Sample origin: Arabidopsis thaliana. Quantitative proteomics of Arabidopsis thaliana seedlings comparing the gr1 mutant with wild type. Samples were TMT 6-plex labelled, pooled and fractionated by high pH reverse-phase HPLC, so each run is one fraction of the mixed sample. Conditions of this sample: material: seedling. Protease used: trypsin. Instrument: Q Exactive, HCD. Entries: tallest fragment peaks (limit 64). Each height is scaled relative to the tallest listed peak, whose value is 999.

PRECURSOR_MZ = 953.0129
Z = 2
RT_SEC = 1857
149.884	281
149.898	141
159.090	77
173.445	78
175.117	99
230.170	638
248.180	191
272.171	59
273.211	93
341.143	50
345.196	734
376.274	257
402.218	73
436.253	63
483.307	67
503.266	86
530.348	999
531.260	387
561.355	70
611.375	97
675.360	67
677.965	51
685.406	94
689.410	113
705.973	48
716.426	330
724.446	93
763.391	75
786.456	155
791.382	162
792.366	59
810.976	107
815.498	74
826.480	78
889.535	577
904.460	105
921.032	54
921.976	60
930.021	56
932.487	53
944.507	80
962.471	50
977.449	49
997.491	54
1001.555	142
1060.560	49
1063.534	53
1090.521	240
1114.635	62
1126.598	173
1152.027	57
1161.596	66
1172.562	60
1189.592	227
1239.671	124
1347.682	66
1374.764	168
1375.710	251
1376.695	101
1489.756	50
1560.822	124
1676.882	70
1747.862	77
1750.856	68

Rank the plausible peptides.
(+229.16)-N(+0.98)GEPYLGEVWPGK(+229.16), probability 0.99

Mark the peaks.
| m/z | ion |
|---|---|
| 159.090 | W immonium |
| 230.170 | cleaved tag |
| 345.196 | b1 |
| 376.274 | y1 |
| 402.218 | b2 |
| 503.266 | a3 |
| 530.348 | y3 |
| 531.260 | b3 |
| 716.426 | y4 |
| 791.382 | b5 |
| 815.498 | y5 |
| 904.460 | b6 |
| 1001.555 | y7 |
| 1090.521 | b8 |
| 1114.635 | y8 |
| 1161.596 | a9 |
| 1172.562 | b9-NH3 |
| 1189.592 | b9 |
| 1374.764 | y10 |
| 1560.822 | y12 |